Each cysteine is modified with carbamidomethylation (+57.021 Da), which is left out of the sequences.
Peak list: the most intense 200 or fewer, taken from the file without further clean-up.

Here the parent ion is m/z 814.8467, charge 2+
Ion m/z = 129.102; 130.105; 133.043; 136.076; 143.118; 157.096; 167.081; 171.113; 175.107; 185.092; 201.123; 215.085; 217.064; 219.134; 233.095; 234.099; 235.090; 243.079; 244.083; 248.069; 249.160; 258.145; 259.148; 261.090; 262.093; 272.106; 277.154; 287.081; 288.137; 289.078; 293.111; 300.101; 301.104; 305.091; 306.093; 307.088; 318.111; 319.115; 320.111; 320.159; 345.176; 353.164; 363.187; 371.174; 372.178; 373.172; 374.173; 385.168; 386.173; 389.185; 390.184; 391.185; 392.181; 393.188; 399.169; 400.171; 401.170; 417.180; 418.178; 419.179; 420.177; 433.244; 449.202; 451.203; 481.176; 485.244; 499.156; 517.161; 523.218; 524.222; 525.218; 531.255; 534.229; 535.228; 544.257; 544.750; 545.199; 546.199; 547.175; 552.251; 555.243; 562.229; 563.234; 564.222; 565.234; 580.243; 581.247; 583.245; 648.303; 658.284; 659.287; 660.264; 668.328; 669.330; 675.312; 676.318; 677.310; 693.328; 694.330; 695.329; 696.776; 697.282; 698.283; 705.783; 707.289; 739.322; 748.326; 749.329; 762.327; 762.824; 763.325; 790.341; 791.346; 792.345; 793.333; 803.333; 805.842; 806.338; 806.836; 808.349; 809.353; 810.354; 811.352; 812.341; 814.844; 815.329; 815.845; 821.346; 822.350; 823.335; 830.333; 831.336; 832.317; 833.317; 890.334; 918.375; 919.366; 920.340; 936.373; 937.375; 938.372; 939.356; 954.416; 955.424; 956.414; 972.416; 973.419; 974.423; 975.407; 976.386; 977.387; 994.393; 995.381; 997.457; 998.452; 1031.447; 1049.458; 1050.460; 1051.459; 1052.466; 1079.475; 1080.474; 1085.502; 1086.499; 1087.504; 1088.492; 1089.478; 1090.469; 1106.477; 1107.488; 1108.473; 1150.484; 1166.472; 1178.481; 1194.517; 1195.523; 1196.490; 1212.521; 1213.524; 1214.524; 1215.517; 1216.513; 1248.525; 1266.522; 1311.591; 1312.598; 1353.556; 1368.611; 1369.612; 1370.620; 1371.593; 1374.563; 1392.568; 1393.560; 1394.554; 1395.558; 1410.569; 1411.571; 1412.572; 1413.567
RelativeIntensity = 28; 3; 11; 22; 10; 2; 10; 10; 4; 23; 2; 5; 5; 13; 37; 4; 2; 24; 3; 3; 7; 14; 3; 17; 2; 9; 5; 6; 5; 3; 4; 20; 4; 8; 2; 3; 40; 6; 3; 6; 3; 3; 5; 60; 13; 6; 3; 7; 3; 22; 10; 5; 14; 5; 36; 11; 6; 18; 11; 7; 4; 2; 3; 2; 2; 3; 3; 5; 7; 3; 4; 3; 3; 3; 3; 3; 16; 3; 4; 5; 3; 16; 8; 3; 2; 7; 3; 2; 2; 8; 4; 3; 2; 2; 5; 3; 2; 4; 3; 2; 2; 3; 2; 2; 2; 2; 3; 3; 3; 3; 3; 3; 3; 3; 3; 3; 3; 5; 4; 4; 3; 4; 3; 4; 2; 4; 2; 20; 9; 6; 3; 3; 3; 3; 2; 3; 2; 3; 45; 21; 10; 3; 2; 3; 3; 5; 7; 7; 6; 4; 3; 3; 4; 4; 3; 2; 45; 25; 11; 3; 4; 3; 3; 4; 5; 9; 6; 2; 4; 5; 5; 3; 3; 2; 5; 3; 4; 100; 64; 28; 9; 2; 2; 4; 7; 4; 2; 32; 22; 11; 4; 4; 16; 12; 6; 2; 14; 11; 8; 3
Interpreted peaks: no ion series assigned
Call: unassigned
Observed mass: 1627.679 Da

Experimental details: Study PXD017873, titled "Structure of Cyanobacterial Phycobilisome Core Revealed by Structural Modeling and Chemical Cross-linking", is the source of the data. Source organism: Synechocystis sp. PCC 6803 substr. GT-S. The sample: treatment: BS3 chemical cross-linking. The protease used was trypsin. The mass spectrometer was Q Exactive HF.